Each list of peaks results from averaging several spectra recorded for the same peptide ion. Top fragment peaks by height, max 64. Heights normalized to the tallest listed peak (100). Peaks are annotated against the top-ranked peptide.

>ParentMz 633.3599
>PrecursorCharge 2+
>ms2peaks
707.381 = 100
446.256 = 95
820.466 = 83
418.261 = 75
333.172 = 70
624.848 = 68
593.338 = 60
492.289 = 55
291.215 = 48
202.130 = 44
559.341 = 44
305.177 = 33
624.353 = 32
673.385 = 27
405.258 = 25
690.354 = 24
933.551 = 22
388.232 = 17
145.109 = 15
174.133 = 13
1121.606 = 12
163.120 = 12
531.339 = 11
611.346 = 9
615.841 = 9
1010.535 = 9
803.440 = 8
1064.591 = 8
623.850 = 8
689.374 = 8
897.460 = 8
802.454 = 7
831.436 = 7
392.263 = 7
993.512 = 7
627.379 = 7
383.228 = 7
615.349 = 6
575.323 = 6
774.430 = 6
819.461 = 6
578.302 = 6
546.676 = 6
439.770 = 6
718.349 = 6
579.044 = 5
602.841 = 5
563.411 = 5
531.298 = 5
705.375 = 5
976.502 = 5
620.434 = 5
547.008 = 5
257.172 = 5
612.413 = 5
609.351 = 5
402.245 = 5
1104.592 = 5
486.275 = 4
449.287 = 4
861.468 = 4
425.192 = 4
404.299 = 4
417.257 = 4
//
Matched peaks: 145.11 is whole tag, 174.13 is a1, 202.13 is b1, 291.22 is y1, 305.18 is a2, 333.17 is b2, 388.23 is y2-NH3, 405.26 is y2, 418.26 is a3, 446.26 is b3, 492.29 is y3, 531.34 is a4, 559.34 is b4, 575.32 is y4-H2O, 593.34 is y4, 624.35 is precursor-H2O 2+, 624.85 is precursor-NH3 2+, 673.39 is b5, 689.37 is y5-H2O, 690.35 is y5-NH3, 707.38 is y5, 774.43 is b6, 802.45 is y6-H2O, 803.44 is y6-NH3, 820.47 is y6, 861.47 is b7, 933.55 is y7, 1064.59 is y8
Putative IDs: {"[iTRAQ4plex]-GMIINTSNK[iTRAQ4plex]": "99%"}
Modified residues: an iTRAQ 4-plex tag on the N-terminus and an iTRAQ 4-plex tag on K9; Molecular formula: C48[13C]6H96N14[15N]2O16S; Theoretical neutral mass: 1264.7053 Da; Intensity explained: 82%; Bonds covered: 8 of 8

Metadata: The sample comes from Plasmodium falciparum. The spectra were recorded with HCD fragmentation.